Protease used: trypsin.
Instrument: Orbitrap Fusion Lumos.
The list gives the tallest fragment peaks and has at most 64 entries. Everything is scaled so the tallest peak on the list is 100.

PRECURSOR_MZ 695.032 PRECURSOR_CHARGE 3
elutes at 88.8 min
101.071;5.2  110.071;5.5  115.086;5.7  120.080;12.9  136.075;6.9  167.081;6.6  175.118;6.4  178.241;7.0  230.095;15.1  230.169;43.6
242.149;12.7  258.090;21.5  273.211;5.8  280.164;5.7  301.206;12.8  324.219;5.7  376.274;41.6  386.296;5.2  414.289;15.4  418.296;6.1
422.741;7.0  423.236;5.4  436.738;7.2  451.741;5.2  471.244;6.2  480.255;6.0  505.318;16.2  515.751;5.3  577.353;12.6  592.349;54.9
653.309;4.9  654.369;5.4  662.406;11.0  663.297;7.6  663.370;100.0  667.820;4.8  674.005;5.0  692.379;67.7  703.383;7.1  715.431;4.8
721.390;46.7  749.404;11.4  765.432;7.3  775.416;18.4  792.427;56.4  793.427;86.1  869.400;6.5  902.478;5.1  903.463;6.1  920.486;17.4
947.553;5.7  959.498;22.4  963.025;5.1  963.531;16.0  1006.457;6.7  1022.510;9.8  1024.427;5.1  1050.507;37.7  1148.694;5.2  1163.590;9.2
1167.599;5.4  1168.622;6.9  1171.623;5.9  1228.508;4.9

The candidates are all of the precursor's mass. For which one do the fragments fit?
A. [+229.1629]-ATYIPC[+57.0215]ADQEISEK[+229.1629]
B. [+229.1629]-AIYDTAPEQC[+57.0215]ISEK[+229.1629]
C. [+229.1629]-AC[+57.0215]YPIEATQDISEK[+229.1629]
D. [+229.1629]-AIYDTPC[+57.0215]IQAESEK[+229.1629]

[+229.1629]-AIYDTPC[+57.0215]IQAESEK[+229.1629] (D). Matched b and y ions: 4 for A, 8 for B, 4 for C and 13 for D.

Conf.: high, 99%
Peaks accounted for: b5 (793.427), b4 (692.379), y5 (792.427), y3 (592.349), y4 (721.390), whole tag (230.169), y1 (376.274), b7 (1050.507), int PC[+57.0215] (258.090), b5-H2O (775.416), y6 (920.486), y2 (505.318), b2 (414.289), int PC[+57.0215]-CO (230.095), b1 (301.206), int IQ (242.149), b3 (577.353), a7 (1022.510), b8 (1163.590), a5 (765.432), y4-H2O (703.383), imm(Y) (136.075), y6-NH3 (903.463), a1 (273.211), y6-H2O 2+ (451.741), imm(Q) (101.071), a2 (386.296), y6-H2O (902.478)